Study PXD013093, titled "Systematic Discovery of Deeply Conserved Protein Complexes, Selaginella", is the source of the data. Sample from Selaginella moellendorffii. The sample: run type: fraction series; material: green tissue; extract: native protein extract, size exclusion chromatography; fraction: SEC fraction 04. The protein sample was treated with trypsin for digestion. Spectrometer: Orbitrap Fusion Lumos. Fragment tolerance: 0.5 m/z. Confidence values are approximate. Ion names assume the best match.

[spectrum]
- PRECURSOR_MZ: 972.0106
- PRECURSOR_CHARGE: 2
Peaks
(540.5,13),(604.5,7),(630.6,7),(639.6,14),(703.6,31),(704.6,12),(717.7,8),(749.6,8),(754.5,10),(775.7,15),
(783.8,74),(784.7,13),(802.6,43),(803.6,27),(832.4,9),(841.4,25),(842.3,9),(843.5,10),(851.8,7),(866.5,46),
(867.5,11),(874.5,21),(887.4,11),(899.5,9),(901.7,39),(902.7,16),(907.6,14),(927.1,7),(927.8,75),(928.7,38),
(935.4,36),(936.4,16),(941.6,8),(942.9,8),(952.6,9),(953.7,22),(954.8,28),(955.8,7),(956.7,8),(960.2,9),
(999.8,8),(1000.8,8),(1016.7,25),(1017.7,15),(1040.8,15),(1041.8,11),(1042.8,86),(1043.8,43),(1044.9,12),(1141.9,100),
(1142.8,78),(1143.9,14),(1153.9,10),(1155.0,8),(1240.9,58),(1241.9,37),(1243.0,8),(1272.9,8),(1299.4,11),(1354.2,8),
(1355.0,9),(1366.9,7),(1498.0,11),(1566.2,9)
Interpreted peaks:
  630.6 y6
  703.6 b6
  704.6 b6 13C
  717.7 y7
  783.8 y15^2
  802.6 b7
  803.6 b7 13C
  841.4 y16^2
  901.7 b8
  902.7 b8 13C
  927.8 y9
  928.7 y9 13C
  999.8 b9-17
  1016.7 b9
  1017.7 b9 13C
  1042.8 y10
  1043.8 y10 13C
  1141.9 y11
  1142.8 y11 13C
  1240.9 y12
  1241.9 y12 13C
  1366.9 b13-18
  1498.0 b14
  1566.2 y15
ID: YVDPDLVVDPLSAISSPR, confident
Modifications: none; Elemental formula: C87H139N21O29; Calculated monoisotopic mass: 1942.0048 Da; Precursor mass error: +1.0 ppm; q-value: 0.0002; Order taken from the database: Y1-V2, P4-L6, P10-L11, A13-I14, S15-R18